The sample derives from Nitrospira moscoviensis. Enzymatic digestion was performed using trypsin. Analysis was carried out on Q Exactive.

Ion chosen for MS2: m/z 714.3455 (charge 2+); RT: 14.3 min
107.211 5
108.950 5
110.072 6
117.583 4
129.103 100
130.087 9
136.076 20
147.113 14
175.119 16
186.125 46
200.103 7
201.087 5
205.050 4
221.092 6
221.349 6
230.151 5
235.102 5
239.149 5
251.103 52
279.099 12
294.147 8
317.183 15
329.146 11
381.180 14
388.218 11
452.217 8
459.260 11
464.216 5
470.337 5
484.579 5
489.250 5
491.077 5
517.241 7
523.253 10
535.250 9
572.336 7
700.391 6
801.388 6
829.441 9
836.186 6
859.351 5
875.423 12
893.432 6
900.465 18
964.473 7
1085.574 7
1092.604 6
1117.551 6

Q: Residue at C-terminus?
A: The residue is lysine (K).

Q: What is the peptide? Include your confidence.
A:
* DYGKAEQLAASM[Oxidation]K (99%)

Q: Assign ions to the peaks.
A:
m/z 147.11: y1
m/z 294.15: y2
m/z 381.18: y3
m/z 452.22: y4
m/z 523.25: y5
m/z 893.43: y8
m/z 964.47: y9
m/z 279.10: b2
m/z 464.22: b4
m/z 535.25: b5
m/z 129.10: y1-H2O
m/z 130.09: y1-NH3
m/z 230.15: y2-CH4SO
m/z 317.18: y3-CH4SO
m/z 388.22: y4-CH4SO
m/z 572.34: y6-CH4SO
m/z 829.44: y8-CH4SO
m/z 875.42: y8-H2O
m/z 517.24: b5-H2O
m/z 251.10: a2
m/z 329.15: AEQ internal
m/z 136.08: imm Y

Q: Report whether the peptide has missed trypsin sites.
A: Missed cleavages: 1; C-terminal to K4.